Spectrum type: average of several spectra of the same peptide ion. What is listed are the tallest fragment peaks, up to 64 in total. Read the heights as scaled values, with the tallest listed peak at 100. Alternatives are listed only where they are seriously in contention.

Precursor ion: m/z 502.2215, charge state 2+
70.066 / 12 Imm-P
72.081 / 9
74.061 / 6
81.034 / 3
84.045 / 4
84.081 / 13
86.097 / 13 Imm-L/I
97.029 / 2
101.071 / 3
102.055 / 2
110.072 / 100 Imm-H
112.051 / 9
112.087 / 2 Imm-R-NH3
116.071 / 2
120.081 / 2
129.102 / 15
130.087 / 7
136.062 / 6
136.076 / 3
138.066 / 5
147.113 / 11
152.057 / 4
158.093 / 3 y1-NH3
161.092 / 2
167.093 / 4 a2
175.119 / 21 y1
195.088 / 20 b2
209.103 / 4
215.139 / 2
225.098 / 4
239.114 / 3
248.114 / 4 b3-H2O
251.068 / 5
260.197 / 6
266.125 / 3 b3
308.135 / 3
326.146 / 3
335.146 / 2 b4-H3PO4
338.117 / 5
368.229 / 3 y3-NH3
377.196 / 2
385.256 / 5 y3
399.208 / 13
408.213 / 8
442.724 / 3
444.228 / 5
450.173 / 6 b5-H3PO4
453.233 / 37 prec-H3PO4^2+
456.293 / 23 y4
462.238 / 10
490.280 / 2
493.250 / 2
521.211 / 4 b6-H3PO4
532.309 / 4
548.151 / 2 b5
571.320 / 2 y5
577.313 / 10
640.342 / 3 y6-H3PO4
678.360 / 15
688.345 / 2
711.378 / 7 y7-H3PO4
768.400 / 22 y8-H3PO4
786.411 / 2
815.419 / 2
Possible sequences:
1. HGAS(+79.97)DAPLR [near certain, 99%]
Modified residues: phosphorylation on S4 | Formula: C38H63N14O16P | Calculated monoisotopic mass: 1002.4284 Da | Share of listed intensity explained: 57% | Bonds covered: 6 of 8 | Protein: Aminopeptidase N (pepN, P04825) | Protein's organism: Escherichia coli

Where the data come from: The sample material stems from Escherichia coli. Peptides were fragmented with HCD.